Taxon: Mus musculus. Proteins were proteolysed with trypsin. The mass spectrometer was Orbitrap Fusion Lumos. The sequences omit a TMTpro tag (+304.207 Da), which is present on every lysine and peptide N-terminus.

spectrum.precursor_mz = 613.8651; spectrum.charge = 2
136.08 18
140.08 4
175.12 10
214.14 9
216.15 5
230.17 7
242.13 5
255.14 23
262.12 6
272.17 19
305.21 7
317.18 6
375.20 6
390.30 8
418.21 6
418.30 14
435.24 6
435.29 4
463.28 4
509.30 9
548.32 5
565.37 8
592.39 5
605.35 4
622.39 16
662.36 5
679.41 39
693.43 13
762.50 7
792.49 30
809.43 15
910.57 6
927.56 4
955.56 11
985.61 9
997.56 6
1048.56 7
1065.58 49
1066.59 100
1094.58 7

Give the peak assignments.
m/z 175.12: y1 +R
m/z 272.17: y2 +P
m/z 435.24: y3 +Y
m/z 548.32: y4 +L
m/z 662.36: y5 +N
m/z 809.43: y6 +F
m/z 418.30: b1 +I
m/z 565.37: b2 +F
m/z 679.41: b3 +N
m/z 792.49: b4 +L
m/z 955.56: b5 +Y
m/z 255.14: y2-NH3
m/z 418.21: y3-NH3
m/z 390.30: a1
m/z 927.56: a5
m/z 605.35: prec-NH3++
m/z 262.12: int FN
m/z 375.20: int FNL
m/z 136.08: Imm-Y
m/z 305.21: intact tag

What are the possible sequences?
* IFNLYPR, secure

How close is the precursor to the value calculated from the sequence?
Referenced to the computed m/z of 613.8645, the error is +1.0 ppm.

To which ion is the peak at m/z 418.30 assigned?
The annotation at m/z 418.30 is b1, which stands for the first residue (I), charge 1+.

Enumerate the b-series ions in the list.
b1, b2, b3, b4 and b5.

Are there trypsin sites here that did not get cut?
Zero.